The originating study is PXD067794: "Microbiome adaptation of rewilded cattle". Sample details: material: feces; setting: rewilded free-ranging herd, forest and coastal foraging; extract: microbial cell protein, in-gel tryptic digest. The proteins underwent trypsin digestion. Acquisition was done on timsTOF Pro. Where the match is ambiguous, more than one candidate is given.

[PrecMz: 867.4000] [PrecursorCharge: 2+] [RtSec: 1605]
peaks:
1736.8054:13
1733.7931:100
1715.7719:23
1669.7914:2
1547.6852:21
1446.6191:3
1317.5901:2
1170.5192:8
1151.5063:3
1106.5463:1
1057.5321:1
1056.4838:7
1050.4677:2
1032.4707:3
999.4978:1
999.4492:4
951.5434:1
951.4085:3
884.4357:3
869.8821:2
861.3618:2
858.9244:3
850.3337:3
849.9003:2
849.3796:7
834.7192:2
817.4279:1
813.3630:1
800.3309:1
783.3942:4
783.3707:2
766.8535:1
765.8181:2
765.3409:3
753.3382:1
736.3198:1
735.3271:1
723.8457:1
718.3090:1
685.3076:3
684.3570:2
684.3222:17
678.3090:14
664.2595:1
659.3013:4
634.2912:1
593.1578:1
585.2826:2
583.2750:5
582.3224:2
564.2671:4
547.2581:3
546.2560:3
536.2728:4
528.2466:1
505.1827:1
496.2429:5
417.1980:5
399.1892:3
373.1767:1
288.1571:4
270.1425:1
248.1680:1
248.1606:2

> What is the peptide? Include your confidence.
SVTEFNGDTVTSTM[Oxidation]TK (very strong)

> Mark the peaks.
y(2) at 248.1606; y(4) at 496.2429; y(5) at 583.2750; y(6) at 684.3222; y(7) at 783.3942; y(8) at 884.4357; y(9) at 999.4492; y(10) at 1056.4838; y(11) at 1170.5192; y(12) at 1317.5901; y(12)(2+) at 659.3013; y(13) at 1446.6191; y(14) at 1547.6852; b(3) at 288.1571; b(4) at 417.1980; b(5) at 564.2671; b(6) at 678.3090; b(7) at 735.3271; b(9) at 951.4085; b(10) at 1050.4677; b(11) at 1151.5063; y(14)-H2O(2+) at 765.3409; b(3)-H2O at 270.1425; b(4)-H2O at 399.1892; b(5)-H2O at 546.2560; b(7)-NH3 at 718.3090; b(10)-H2O at 1032.4707; a(5) at 536.2728; precursor at 1733.7931

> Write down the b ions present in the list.
b3, b4, b5, b6, b7, b9, b10 and b11.

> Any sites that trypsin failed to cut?
The peptide contains none.